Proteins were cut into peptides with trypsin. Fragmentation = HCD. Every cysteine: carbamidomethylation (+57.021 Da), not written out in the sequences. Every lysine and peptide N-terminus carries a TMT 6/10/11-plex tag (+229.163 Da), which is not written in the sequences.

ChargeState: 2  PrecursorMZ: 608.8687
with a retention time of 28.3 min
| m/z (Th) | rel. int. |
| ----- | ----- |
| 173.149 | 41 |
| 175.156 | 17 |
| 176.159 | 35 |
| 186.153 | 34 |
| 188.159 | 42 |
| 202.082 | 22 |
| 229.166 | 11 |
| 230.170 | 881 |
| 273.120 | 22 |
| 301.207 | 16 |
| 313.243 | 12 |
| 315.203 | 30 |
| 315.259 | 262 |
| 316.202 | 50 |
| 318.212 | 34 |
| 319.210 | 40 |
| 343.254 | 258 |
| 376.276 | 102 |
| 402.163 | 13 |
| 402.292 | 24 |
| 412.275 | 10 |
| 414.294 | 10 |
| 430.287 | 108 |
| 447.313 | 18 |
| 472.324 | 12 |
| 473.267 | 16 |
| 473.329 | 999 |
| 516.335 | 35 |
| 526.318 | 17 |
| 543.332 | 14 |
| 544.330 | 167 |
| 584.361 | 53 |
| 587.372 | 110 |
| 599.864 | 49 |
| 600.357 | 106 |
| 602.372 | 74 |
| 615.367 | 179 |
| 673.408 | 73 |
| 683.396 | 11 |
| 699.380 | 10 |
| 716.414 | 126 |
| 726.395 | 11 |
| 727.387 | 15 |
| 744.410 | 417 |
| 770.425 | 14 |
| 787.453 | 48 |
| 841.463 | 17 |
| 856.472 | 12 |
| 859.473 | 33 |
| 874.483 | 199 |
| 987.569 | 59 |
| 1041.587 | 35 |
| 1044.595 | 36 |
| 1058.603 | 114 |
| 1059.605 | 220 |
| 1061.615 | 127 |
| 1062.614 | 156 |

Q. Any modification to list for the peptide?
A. No modification to report.

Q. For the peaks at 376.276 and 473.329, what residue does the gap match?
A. The spacing of 97.053 matches proline (P), whose residue mass is 97.053.

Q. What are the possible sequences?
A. ISNAEPK [very high]

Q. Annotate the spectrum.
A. [(202.082, "internal SN"), (230.170, "tag ion"), (273.120, "internal SNA"), (315.259, "a1"), (343.254, "b1"), (376.276, "y1"), (402.163, "internal SNAE"), (402.292, "a2"), (412.275, "b2-H2O"), (430.287, "b2"), (473.329, "y2"), (516.335, "a3"), (526.318, "b3-H2O"), (544.330, "b3"), (584.361, "y3-H2O"), (587.372, "a4"), (599.864, "precursor-H2O²⁺"), (600.357, "precursor-NH3²⁺"), (602.372, "y3"), (615.367, "b4"), (673.408, "y4"), (716.414, "a5"), (726.395, "b5-H2O"), (727.387, "b5-NH3"), (744.410, "b5"), (770.425, "y5-NH3"), (787.453, "y5"), (841.463, "b6"), (856.472, "y6-H2O"), (874.483, "y6")]

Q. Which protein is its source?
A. TAR DNA-binding protein 43 (TARDBP, Q13148, Homo sapiens), residues 257 to 263; the same sequence is also encoded elsewhere (other genes: 1).

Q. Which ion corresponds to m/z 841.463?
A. The m/z 841.463 peak is b6, meaning the first 6 residues (ISNAEP), charge 1+.

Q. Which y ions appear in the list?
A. y1, y2, y3, y4, y5 and y6.

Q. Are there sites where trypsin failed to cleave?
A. It has none.